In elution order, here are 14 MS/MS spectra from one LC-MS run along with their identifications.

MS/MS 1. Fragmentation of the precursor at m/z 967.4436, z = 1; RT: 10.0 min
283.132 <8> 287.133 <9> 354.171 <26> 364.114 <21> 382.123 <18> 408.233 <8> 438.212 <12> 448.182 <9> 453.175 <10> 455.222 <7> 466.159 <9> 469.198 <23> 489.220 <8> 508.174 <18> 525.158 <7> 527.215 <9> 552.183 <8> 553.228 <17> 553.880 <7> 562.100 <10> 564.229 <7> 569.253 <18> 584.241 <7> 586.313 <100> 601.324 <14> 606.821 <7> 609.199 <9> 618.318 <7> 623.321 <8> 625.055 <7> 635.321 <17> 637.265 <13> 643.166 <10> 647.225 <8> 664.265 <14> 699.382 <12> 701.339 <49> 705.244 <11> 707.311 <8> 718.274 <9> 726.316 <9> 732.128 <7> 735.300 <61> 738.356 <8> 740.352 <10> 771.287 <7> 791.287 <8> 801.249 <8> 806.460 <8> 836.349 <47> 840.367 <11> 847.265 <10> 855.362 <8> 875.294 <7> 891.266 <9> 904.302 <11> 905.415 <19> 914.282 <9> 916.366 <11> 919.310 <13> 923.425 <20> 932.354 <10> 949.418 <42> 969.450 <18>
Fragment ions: 354.171 int PGQA, 455.222 int PGQAT, 586.313 y6, 647.225 b6-NH3, 664.265 b6, 701.339 y7, 707.311 a7, 718.274 b7-NH3, 735.300 b7, 836.349 b8, 949.418 p-H2O
Top hit: HEDPGQATL (99%)

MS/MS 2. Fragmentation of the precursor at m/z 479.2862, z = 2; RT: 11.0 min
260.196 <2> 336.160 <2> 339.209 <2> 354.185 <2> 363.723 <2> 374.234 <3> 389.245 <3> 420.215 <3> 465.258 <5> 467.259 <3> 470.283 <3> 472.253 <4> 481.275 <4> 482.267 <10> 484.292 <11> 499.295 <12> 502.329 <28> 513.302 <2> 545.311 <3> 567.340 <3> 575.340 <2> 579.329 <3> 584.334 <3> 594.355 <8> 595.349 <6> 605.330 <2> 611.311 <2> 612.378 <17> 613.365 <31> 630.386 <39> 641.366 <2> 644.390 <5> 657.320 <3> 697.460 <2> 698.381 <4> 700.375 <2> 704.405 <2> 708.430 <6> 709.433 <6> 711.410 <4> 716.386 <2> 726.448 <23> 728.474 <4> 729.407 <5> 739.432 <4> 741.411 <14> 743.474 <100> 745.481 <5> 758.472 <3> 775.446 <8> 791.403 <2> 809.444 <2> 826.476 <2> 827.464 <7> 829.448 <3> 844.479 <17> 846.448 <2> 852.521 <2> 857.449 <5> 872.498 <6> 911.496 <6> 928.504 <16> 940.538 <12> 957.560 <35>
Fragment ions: 260.196 y2, 363.723 y6-NH3++, 374.234 y3, 470.283 p-H2O++, 499.295 int QKNK, 502.329 y4, 584.334 b5, 613.365 y5-NH3, 630.386 y5, 698.381 b6, 726.448 y6-NH3, 743.474 y6, 809.444 b7-NH3, 826.476 b7, 957.560 p
Top hit: DVIQKNKL (99%)

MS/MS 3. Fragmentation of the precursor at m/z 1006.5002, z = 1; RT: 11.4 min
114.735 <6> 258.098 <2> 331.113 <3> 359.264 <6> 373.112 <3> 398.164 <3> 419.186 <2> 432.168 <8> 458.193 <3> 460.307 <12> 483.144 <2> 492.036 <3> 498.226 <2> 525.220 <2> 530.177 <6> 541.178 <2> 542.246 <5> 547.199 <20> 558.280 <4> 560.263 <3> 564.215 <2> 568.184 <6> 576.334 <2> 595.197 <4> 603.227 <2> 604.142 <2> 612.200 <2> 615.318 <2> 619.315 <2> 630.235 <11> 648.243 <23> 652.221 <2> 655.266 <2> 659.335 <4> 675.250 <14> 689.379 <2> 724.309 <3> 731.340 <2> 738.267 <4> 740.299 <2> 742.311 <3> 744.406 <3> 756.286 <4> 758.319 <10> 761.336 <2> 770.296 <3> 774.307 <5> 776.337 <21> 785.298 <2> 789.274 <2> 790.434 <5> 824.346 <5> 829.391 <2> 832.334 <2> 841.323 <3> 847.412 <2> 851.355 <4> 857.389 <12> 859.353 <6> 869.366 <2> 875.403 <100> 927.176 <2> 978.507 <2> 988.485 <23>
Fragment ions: 359.264 y3, 432.168 b4, 460.307 y4, 530.177 b5-NH3, 547.199 b5, 630.235 b6-H2O, 648.243 b6, 689.379 y6, 758.319 b7-H2O, 776.337 b7, 790.434 y7, 847.412 a8, 857.389 b8-H2O, 875.403 b8, 988.485 p-H2O
Top hit: SETNDTKVL (99%)

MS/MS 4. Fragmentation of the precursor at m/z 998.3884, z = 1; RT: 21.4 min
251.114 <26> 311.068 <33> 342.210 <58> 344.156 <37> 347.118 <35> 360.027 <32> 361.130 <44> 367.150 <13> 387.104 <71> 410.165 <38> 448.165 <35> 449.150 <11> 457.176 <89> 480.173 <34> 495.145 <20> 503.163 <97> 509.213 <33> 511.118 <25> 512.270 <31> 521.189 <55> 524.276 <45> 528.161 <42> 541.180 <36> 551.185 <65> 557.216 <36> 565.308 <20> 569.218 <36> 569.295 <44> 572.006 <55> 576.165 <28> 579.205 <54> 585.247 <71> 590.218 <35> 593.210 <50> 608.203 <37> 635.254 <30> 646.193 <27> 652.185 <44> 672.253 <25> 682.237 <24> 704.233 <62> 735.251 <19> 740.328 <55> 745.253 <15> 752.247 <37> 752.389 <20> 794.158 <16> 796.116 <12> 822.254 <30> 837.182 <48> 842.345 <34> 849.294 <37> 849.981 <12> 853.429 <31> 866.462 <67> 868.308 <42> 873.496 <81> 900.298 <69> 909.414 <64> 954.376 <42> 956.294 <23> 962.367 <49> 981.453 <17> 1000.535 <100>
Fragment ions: 503.163 b4-H2O, 521.189 b4, 590.218 b5-H2O, 608.203 b5, 740.328 y7, 849.294 b8-H2O
Top hit: EEFDSDSGL (90%)

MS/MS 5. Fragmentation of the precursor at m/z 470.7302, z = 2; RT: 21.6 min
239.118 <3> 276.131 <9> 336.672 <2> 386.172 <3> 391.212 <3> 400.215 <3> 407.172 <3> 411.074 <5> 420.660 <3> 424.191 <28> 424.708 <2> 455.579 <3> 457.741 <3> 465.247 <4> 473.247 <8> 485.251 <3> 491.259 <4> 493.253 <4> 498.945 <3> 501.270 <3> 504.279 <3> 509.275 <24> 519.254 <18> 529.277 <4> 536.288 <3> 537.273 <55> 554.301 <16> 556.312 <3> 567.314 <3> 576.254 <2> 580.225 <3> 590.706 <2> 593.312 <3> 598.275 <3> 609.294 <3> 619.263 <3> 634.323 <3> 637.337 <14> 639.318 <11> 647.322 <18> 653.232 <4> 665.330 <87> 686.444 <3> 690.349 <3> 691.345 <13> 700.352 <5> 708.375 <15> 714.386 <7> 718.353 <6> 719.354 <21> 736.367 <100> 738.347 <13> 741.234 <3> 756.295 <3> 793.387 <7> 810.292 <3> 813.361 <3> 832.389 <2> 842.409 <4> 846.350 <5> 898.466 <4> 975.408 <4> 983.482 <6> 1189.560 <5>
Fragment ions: 276.131 y2, 424.191 b5, 509.275 a6, 537.273 b6, 637.337 a7, 647.322 b7-H2O, 665.330 b7, 708.375 a8, 718.353 b8-H2O, 736.367 b8
Top hit: HTAGGLQAW (99%)

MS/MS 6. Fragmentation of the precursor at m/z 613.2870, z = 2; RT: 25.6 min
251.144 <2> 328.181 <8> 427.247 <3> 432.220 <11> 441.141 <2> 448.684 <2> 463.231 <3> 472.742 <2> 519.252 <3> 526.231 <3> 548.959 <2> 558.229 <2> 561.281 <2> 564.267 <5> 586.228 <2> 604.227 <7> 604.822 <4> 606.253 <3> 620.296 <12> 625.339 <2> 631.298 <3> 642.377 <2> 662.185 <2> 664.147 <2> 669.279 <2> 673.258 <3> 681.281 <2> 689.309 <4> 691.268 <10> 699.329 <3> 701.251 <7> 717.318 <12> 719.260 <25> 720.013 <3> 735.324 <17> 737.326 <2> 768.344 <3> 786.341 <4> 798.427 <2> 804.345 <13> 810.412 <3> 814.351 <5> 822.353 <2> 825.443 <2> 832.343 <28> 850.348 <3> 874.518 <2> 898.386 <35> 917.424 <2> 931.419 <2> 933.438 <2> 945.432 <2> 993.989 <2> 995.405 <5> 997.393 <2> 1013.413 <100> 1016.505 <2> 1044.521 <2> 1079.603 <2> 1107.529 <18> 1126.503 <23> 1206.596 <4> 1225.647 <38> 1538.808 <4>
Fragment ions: 251.144 int HI, 328.181 b3, 432.220 y3, 519.252 y4, 620.296 y5, 689.309 b6-H2O, 717.318 y6-H2O, 735.324 y6, 898.386 y7, 931.419 b8, 995.405 y8-H2O, 1013.413 y8, 1126.503 y9
Top hit: VLDYDTSHIY (99%)

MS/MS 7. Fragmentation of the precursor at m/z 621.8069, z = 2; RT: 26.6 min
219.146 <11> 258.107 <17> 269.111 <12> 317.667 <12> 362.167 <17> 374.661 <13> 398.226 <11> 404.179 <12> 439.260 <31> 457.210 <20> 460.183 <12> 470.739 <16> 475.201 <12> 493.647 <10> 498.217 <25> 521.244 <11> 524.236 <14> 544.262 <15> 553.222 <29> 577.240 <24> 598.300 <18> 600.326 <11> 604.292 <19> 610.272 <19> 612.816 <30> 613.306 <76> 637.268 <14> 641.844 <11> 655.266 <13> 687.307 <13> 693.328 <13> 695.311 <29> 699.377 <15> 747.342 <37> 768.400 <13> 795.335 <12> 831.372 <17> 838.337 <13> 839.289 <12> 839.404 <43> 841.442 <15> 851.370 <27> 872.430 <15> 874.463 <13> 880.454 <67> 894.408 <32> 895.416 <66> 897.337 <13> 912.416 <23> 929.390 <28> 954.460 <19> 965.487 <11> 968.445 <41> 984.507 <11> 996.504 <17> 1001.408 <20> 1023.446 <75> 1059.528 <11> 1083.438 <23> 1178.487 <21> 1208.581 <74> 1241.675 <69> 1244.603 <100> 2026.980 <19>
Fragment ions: 258.107 b2, 374.661 b6-NH3++, 598.300 y5-NH3, 610.272 b5-H2O, 612.816 p-H2O++, 613.306 p-NH3++, 747.342 b6-H2O, 872.430 y7, 894.408 b7-H2O, 895.416 b7-NH3, 912.416 b7, 968.445 y8-NH3, 1023.446 b8-NH3
Top hit: QELQEHFQAL (90%)

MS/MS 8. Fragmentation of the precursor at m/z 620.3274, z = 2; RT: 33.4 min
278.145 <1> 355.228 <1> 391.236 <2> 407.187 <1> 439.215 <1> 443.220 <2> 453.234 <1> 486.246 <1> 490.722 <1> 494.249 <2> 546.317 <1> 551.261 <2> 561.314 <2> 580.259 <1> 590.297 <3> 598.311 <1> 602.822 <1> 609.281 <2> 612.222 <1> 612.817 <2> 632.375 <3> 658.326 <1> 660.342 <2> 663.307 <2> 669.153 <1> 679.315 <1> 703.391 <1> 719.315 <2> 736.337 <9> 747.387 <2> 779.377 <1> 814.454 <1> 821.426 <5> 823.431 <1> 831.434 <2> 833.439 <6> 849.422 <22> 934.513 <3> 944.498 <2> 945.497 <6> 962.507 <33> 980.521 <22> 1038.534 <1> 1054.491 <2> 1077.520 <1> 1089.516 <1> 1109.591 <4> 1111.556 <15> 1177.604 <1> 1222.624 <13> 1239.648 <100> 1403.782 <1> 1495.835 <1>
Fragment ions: 278.145 y2, 355.228 int AGIL, 391.236 y3, 494.249 b4, 632.375 y6, 679.315 b6, 719.315 b7-NH3, 736.337 b7, 821.426 a8, 833.439 y8, 849.422 b8, 934.513 a9, 944.498 b9-H2O, 945.497 b9-NH3, 962.507 b9, 980.521 y9, 1111.556 y10, 1239.648 p
Top hit: KMFSNAGILKM (99%)

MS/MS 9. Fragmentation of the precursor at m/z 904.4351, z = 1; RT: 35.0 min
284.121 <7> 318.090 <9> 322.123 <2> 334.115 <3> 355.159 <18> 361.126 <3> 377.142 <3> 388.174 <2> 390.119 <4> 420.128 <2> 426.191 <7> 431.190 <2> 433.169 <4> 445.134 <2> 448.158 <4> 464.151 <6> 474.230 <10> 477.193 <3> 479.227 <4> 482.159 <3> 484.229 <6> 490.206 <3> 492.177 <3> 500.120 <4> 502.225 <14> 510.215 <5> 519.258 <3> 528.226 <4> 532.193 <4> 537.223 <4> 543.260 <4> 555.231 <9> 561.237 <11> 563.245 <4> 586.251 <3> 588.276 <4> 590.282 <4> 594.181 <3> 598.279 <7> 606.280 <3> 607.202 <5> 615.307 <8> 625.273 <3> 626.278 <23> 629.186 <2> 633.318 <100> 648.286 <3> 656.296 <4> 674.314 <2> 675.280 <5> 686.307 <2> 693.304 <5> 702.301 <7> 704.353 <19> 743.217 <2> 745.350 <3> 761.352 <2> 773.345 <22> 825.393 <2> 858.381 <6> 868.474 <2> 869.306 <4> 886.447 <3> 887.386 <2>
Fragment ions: 284.121 int PGE, 355.159 int EAPG, 426.191 b5, 479.227 y4, 502.225 int PGEAF, 537.223 b6-H2O, 555.231 b6, 598.279 a7, 615.307 y6-H2O, 626.278 b7, 633.318 y6, 704.353 y7, 745.350 a8, 773.345 b8, 886.447 p-H2O, 887.386 p-NH3
Top hit: AEAPGEAFL (95%)

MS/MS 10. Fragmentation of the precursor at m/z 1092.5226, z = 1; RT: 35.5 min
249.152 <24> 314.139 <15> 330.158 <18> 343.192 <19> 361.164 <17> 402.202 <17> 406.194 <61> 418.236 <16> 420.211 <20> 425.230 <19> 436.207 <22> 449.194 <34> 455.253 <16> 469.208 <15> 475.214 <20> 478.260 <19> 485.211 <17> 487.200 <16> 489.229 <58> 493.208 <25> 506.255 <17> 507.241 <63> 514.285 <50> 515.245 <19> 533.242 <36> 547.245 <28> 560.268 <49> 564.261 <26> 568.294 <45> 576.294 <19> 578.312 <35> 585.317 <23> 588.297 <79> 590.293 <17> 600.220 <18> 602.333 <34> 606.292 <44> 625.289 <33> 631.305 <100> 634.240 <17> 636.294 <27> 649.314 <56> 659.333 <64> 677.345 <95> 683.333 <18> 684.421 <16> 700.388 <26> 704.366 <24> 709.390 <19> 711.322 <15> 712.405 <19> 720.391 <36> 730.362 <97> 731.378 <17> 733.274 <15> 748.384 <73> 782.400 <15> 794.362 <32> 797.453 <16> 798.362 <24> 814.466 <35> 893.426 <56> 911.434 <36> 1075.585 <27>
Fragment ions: 249.152 a2, 330.158 int ETV, 343.192 int TVAA, 406.194 b3, 469.208 y4-H2O, 489.229 b4-H2O, 507.241 b4, 588.297 b5-H2O, 659.333 b6-H2O, 677.345 b6, 720.391 a7, 730.362 b7-H2O, 731.378 b7-H2O iso1, 748.384 b7, 798.362 y7-H2O, 893.426 b8-H2O, 911.434 b8
Top hit: YLETVAAYY (99%)

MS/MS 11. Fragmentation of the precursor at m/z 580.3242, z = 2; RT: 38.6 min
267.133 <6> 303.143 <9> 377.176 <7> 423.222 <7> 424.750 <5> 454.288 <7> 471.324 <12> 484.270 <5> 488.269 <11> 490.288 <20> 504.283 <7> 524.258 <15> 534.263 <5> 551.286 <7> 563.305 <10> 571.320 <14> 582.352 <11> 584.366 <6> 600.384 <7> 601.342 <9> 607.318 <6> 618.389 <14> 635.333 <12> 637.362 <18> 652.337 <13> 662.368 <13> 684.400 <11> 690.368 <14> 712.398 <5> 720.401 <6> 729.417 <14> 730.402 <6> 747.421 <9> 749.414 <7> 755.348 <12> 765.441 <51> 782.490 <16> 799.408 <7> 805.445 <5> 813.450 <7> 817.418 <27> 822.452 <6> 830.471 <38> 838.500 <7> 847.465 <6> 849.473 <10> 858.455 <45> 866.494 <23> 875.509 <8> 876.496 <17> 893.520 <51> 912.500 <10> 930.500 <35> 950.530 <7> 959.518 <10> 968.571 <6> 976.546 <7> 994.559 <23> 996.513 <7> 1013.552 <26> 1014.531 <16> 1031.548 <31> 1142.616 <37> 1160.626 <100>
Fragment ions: 267.133 y2, 377.176 y3-H2O, 454.288 b4-NH3, 471.324 b4, 524.258 y4-H2O, 551.286 int KFFQ, 571.320 p-H2O++, 600.384 b5-H2O, 618.389 b5, 765.441 b6, 799.408 y6-H2O, 817.418 y6, 875.509 b7-H2O, 876.496 b7-NH3, 893.520 b7, 912.500 y7-H2O, 930.500 y7, 976.546 b8-H2O, 994.559 b8, 1013.552 y8-H2O, 1014.531 y8-NH3, 1031.548 y8
Top hit: KTLKFFQTF (99%)

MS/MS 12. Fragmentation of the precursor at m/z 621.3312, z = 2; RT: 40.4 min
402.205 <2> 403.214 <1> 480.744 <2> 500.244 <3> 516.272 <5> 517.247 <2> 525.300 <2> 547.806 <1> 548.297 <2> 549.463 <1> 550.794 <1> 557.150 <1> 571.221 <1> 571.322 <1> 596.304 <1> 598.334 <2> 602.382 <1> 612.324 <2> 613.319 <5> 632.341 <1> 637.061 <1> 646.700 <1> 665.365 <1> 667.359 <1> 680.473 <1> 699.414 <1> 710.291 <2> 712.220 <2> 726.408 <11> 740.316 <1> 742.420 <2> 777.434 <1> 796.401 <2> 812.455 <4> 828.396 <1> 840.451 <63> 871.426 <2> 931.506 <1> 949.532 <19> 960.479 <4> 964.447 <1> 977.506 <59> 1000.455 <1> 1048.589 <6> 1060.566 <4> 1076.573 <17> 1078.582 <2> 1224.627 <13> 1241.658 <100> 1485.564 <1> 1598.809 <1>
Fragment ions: 402.205 y3, 403.214 y3 iso1, 480.744 b8-NH3++, 500.244 b4, 596.304 b5-NH3, 612.324 p-H2O++, 613.319 b5, 726.408 b6, 742.420 y6, 812.455 a7, 840.451 b7, 960.479 b8-NH3, 977.506 b8, 1048.589 a9, 1076.573 b9, 1241.658 p
Top hit: REVDILNHVF (99%)

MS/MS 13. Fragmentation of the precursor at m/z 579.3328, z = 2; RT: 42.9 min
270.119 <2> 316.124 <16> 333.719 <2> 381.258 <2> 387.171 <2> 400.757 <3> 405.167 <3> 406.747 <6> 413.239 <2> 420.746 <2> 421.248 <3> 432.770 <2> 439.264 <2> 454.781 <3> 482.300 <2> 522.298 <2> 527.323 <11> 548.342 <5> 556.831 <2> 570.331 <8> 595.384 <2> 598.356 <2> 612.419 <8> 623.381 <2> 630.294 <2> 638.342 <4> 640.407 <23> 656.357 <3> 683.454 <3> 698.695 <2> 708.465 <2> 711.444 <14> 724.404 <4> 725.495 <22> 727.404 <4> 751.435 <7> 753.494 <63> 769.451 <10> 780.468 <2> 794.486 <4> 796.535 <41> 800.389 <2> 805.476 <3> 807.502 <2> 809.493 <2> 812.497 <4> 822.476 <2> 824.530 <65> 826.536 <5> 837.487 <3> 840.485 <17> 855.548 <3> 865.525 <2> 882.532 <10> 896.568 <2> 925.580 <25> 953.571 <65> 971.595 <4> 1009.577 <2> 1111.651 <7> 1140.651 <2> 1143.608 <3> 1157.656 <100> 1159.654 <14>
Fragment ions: 316.124 y2-H2O, 381.258 b3-NH3, 387.171 y3-H2O, 405.167 y3, 527.323 b4, 570.331 p-H2O++, 612.419 a5, 623.381 b5-NH3, 640.407 b5, 725.495 a6, 753.494 b6, 796.535 a7, 807.502 b7-NH3, 824.530 b7, 925.580 a8, 953.571 b8, 1157.656 p
Top hit: RLKELLAEW (99%)

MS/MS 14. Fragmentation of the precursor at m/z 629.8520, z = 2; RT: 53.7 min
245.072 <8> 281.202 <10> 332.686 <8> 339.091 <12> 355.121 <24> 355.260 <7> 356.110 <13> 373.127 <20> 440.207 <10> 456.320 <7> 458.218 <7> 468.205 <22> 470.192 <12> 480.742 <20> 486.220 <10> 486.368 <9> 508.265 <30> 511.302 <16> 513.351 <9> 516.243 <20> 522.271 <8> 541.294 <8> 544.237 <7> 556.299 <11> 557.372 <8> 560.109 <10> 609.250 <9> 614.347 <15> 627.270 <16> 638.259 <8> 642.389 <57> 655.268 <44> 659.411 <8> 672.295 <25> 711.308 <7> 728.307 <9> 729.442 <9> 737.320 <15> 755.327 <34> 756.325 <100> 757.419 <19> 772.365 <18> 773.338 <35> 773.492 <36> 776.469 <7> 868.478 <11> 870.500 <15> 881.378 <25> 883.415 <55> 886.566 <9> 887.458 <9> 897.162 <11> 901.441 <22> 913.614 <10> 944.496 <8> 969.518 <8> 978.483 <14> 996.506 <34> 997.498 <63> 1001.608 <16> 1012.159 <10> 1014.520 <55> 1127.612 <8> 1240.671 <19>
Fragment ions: 245.072 int ED, 355.121 b3-H2O, 356.110 b3-NH3, 373.127 b3, 456.320 int TKII, 458.218 a4, 468.205 b4-H2O, 486.220 b4, 486.368 y4, 516.243 int DLWT, 544.237 int EDLW, 655.268 b5-NH3, 672.295 b5, 755.327 b6-H2O, 756.325 b6-NH3, 773.338 b6, 773.492 y6, 883.415 b7-H2O, 886.566 y7, 901.441 b7, 996.506 b8-H2O, 997.498 b8-NH3, 1001.608 y8, 1014.520 b8, 1127.612 b9
Top hit: QEDLWTKIIL (99%)

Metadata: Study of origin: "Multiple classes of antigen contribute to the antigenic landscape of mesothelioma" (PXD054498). Organism of origin: Homo sapiens. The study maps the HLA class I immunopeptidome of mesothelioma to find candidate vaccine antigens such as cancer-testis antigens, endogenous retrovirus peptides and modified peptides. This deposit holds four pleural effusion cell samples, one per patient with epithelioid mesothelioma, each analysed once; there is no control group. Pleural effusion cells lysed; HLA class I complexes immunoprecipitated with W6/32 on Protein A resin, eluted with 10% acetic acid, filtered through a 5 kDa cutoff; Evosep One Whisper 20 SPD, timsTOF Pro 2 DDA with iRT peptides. Note that the peptides were measured with no protease digestion. Acquisition was done on Bruker Daltonics timsTOF series.